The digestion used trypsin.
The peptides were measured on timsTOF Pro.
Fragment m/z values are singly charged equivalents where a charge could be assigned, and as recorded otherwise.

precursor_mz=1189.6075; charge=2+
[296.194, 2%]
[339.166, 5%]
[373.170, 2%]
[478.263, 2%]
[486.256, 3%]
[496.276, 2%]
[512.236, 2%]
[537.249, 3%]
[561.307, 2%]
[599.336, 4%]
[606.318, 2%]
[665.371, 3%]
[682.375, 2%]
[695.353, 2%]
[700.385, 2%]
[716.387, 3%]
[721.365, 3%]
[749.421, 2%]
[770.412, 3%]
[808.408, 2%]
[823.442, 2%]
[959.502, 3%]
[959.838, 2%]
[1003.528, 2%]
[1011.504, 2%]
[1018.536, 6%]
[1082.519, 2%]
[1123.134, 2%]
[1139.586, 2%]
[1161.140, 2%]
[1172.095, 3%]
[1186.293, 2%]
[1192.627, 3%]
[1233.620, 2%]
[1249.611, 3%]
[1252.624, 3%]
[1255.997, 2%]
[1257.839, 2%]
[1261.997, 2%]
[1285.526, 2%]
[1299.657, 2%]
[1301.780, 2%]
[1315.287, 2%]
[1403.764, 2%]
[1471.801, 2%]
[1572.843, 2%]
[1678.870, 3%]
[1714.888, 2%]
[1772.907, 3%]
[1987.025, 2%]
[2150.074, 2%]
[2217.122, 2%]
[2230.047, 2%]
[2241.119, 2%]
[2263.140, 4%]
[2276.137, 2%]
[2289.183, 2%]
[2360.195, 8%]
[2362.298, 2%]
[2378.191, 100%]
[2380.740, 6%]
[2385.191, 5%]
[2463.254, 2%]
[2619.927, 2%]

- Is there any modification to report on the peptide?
  Yep: oxidation on M21.

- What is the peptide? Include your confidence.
  DGSLLLTSATWSQPLSALWGM(+15.99)K (high, 99%)

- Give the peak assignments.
  * 537.249 = y4
* 721.365 = y6
* 808.408 = y7
* 1018.536 = y9
* 1233.620 = y11
* 1003.528 = y18^2
* 2263.140 = y21
* 373.170 = b4
* 486.256 = b5
* 599.336 = b6
* 700.385 = b7
* 959.502 = b10
* 682.375 = b7-H2O
* 2378.191 = prec

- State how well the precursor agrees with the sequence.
  The deviation from the calculated m/z of 1189.6067 is +0.7 ppm.